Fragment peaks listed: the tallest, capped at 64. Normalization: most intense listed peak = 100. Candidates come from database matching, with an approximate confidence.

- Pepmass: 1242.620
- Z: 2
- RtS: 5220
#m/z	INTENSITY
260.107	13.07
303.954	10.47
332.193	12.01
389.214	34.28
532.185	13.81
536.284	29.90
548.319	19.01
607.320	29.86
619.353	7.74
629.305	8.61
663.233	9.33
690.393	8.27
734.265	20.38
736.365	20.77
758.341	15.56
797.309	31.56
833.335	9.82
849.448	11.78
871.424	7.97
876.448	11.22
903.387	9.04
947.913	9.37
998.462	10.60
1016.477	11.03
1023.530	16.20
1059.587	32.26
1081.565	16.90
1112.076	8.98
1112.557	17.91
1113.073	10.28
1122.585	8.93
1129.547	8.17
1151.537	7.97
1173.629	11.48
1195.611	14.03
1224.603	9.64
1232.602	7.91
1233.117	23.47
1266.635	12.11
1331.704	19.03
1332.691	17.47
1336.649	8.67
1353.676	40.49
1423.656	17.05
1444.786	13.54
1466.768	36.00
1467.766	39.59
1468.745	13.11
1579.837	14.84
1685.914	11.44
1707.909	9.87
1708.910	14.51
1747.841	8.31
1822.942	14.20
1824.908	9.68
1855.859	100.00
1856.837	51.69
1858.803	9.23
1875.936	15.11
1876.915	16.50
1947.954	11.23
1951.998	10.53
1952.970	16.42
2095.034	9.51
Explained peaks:
* 332.193 = y3 +NAK
* 389.214 = y4 +G
* 536.284 = y5 +F
* 607.320 = y6 +A
* 736.365 = y7 +E
* 849.448 = y8 +L
* 1059.587 = y10 +PL
* 1173.629 = y11 +N
* 1113.073 = y21++
* 260.107 = b2 +MQ
* 903.387 = b8
* 1016.477 = b9 +I
* 1129.547 = b10 +I
* 998.462 = b9-H2O
Call: MQGTLEDQIIQ[-17.0265]ANPLLEAFGNAK
Reliability: 0.65
Other contenders: MQGTLEDQIIQAN[-17.0265]PLLEAFGNAK - 0.05

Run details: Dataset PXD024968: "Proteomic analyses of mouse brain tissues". The specimen is from Mus musculus. Enzyme: trypsin. Instrument = Q Exactive HF; fragmentation = HCD.